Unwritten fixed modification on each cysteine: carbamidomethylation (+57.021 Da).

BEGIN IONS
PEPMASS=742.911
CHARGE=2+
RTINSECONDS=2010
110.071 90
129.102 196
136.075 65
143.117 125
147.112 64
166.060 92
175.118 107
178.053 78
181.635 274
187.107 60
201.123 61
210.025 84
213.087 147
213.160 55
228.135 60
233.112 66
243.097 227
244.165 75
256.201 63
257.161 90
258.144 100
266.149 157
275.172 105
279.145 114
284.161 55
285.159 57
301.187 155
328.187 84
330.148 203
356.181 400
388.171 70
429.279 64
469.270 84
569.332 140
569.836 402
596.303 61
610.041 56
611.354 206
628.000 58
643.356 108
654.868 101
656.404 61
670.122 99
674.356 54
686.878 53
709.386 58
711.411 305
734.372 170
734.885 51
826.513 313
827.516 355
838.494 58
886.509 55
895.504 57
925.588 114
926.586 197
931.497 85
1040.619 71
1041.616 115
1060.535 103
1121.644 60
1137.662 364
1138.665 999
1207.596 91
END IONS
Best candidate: ISM(ox)PDVGLNLKGPK (99%)
Molecular formula: C65H113N17O20S
Calculated monoisotopic mass: 1483.8069 Da
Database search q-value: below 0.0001
Protein match: AHNAK nucleoprotein (Ahnak, E9Q616)
Protein positions: 1698-1711
Species: Mus musculus
Residues whose order the peaks leave open: I1-S2, G7-L8, N9-L10
Assigned peaks: 147.11 is y_1; 244.17 is y_2; 301.19 is y_3; 429.28 is y_4; 656.40 is y_6; 826.51 is y_8; 925.59 is y_9; 1040.62 is y_10; 1137.66 is y_11; 569.33 is y_11++; 201.12 is b_2; 129.10 is y_1-H2O; 284.16 is y_3-NH3; 330.15 is b_3-H2O

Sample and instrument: The specimen is from Mus musculus. Sample details: material: keratinocytes; genotype: Cre-inducible TurboID-MAP3K1 transgenic. Proteins were subjected to digestion with trypsin. The instrument was Orbitrap Eclipse, and the fragmentation method was HCD.